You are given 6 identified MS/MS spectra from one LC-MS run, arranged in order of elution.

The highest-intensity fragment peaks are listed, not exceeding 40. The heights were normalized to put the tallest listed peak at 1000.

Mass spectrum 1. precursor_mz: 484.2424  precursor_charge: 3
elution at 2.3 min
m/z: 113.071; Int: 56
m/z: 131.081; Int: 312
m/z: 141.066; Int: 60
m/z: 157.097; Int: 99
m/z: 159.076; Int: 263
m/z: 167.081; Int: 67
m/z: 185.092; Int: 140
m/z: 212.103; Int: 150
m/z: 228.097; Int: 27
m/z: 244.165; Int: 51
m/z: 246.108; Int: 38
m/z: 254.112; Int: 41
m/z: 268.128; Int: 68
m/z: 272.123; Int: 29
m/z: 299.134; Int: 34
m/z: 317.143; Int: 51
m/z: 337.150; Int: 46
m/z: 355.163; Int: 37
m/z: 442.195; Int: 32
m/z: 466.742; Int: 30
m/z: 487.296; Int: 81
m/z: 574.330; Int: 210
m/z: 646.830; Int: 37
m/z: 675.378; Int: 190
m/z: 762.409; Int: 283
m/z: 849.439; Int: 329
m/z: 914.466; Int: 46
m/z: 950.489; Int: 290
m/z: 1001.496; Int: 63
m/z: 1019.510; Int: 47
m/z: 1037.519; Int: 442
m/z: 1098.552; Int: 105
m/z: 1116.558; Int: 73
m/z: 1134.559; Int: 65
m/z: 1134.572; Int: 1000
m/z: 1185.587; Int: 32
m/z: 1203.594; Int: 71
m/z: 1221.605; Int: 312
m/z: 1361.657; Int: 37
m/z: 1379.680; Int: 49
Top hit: ASASPSTSSTSSRPK
Certainty: firm
Alternatives: none in contention
Chemical formula: C57H99N19O25
Monoisotopic mass: 1449.7059 Da
Error: -0.4 ppm
Observed mass: 1449.705 Da
Labelled peaks: 131.081 [a2], 141.066 [b2-18], 157.097 [int(SP-28)], 159.076 [b2], 167.081 [int(SP-18)], 185.092 [int(SP)], 212.103 [b3-18], 228.097 [int(SAS-18)], 244.165 [y2], 246.108 [int(SAS)], 254.112 [int(SPS-18)], 272.123 [int(SPS)], 299.134 [b4-18], 317.143 [b4], 466.742 [y9-18^2+], 487.296 [y4], 574.330 [y5], 646.830 [y13^2+], 675.378 [y6], 762.409 [y7], 849.439 [y8], 950.489 [y9], 1019.510 [y10-18], 1037.519 [y10], 1116.558 [y11-18], 1134.572 [y11], 1203.594 [y12-18], 1221.605 [y12], 1361.657 [y14-18], 1379.680 [y14]

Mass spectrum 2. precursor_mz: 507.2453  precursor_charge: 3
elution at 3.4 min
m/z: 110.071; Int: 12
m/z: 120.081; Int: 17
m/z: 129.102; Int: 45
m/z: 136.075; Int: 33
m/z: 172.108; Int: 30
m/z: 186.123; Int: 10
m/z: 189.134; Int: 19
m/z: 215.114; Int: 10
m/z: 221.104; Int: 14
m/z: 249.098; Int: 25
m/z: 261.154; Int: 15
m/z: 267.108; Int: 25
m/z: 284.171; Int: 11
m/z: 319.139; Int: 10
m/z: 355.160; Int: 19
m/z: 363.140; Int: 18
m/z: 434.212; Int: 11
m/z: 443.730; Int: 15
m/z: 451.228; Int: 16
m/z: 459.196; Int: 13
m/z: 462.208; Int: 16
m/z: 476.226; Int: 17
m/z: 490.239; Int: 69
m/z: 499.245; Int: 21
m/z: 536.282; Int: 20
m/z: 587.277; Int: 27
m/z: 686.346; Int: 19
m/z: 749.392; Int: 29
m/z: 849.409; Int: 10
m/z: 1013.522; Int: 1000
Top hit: GKPEQMYVSSEHK
Certainty: good
Alternatives: none in contention
Chemical formula: C65H102N18O22S
Monoisotopic mass: 1518.7137 Da
Error: +0.3 ppm
Observed mass: 1518.714 Da
Labelled peaks: 110.071 [H immonium], 129.102 [y1-18], 136.075 [Y immonium], 186.123 [b2], 284.171 [y2], 587.277 [y5], 686.346 [y6], 849.409 [y7]

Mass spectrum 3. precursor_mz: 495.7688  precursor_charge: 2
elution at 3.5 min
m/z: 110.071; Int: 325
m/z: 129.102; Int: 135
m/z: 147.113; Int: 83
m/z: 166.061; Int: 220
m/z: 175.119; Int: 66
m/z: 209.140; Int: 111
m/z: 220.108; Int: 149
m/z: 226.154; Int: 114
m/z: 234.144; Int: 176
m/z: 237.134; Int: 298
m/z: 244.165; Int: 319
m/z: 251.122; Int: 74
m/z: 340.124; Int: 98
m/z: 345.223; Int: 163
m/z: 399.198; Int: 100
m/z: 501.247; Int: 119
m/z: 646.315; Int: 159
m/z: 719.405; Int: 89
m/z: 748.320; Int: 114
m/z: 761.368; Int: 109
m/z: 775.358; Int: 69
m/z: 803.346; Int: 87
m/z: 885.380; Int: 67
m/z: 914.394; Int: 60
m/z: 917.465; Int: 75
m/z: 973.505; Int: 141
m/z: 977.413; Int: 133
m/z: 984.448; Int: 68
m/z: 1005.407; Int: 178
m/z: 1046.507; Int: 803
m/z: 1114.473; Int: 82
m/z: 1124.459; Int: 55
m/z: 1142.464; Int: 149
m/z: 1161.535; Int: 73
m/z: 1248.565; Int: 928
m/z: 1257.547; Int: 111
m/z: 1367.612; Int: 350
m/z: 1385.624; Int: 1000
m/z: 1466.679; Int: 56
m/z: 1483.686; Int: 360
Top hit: RSSTVDGLR
Certainty: good
Alternatives: none in contention
Chemical formula: C39H71N15O15
Monoisotopic mass: 989.5254 Da
Error: -2.4 ppm
Observed mass: 989.523 Da
Labelled peaks: 175.119 [y1], 345.223 [y3], 646.315 [b6]

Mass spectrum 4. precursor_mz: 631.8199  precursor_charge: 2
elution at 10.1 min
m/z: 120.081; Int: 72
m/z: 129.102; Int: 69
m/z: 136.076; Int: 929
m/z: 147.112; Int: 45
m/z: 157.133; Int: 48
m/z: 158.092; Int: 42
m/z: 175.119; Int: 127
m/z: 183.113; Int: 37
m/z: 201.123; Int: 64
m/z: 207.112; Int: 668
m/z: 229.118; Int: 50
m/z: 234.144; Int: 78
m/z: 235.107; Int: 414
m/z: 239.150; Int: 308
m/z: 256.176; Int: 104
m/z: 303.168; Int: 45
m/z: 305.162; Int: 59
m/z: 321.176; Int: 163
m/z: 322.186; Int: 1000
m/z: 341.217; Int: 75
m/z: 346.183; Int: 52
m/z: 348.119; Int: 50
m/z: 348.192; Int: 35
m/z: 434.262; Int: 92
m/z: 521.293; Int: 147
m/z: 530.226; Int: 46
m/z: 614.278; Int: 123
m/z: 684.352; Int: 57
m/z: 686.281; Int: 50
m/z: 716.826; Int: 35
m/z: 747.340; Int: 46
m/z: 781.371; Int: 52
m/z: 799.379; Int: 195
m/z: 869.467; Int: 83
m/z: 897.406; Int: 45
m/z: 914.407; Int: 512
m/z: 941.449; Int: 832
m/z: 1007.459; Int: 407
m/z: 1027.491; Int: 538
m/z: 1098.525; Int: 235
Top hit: VRPYYFDFR
Certainty: firm
Alternatives: none in contention
Chemical formula: C62H83N15O14
Monoisotopic mass: 1261.6244 Da
Error: +0.7 ppm
Observed mass: 1261.625 Da
Labelled peaks: 120.081 [F immonium], 136.076 [Y immonium], 158.092 [y1-17], 175.119 [y1], 239.150 [b2-17], 256.176 [b2], 305.162 [y2-17], 322.186 [y2], 686.281 [int(PYYFD)], 747.340 [y5], 941.449 [b7], 1007.459 [y7]

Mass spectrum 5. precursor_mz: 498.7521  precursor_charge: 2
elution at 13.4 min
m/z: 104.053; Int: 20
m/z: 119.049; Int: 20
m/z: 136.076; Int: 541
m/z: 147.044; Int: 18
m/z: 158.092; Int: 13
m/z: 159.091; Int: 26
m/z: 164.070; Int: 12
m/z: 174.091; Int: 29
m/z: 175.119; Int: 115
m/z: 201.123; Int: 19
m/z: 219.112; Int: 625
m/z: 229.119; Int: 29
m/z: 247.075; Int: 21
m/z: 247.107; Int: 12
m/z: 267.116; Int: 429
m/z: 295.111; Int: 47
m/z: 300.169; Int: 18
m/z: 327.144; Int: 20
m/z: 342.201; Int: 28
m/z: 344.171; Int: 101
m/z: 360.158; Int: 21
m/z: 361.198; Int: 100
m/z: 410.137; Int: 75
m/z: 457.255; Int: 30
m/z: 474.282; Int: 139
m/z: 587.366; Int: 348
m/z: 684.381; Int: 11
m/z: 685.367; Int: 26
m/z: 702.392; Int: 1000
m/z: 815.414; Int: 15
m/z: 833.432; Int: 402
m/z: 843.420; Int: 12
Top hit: YMDLLWR
Certainty: firm
Alternatives: none in contention
Chemical formula: C47H69N11O11S
Monoisotopic mass: 995.4899 Da
Error: -0.2 ppm
Observed mass: 995.490 Da
Labelled peaks: 104.053 [M immonium], 136.076 [Y immonium], 158.092 [y1-17], 159.091 [W immonium], 175.119 [y1], 201.123 [int(DL-28)], 229.119 [int(DL)], 247.075 [int(MD)], 267.116 [a2], 295.111 [b2], 300.169 [int(LW)], 342.201 [int(DLL)], 344.171 [y2-17], 360.158 [int(MDL)], 361.198 [y2], 410.137 [b3], 457.255 [y3-17], 474.282 [y3], 587.366 [y4], 684.381 [y5-18], 685.367 [y5-17], 702.392 [y5], 815.414 [y6-18], 833.432 [y6]

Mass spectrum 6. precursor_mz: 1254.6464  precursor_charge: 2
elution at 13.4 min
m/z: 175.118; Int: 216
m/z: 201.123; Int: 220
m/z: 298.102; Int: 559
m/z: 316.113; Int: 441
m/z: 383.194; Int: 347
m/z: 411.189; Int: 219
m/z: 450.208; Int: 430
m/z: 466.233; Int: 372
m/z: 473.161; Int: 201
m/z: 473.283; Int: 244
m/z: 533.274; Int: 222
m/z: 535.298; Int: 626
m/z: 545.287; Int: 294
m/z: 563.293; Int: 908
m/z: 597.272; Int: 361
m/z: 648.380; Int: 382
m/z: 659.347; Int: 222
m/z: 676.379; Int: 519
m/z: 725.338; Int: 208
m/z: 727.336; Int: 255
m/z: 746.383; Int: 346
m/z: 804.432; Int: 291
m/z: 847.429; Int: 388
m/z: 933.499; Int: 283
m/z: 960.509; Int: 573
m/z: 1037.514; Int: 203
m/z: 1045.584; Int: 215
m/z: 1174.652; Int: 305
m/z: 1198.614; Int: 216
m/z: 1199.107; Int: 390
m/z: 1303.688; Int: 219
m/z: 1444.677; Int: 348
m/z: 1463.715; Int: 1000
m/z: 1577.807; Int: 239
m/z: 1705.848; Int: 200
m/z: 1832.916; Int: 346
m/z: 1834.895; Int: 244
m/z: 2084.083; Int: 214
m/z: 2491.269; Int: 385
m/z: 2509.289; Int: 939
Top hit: IPQSHIQQIC(cam)ETILTSGENLAR
Certainty: firm
Alternatives: none in contention
Chemical formula: C106H178N32O36S
Monoisotopic mass: 2507.2802 Da
Error: -0.8 ppm
Observed mass: 2507.278 Da
Labelled peaks: 175.118 [y1], 450.208 [int(PQSH)], 473.283 [y4], 535.298 [a5], 545.287 [b5-18], 563.293 [b5], 648.380 [a6], 659.347 [y6], 676.379 [b6], 746.383 [y7], 804.432 [b7], 847.429 [y8], 960.509 [y9], 1045.584 [b9], 1174.652 [y11], 1303.688 [y12], 1463.715 [y13], 1832.916 [y16]

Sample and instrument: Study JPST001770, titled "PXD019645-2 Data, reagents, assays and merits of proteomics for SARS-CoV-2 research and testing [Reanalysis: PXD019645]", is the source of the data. The digesting enzyme was trypsin. Tandem mass spectra were obtained on Orbitrap Fusion Lumos.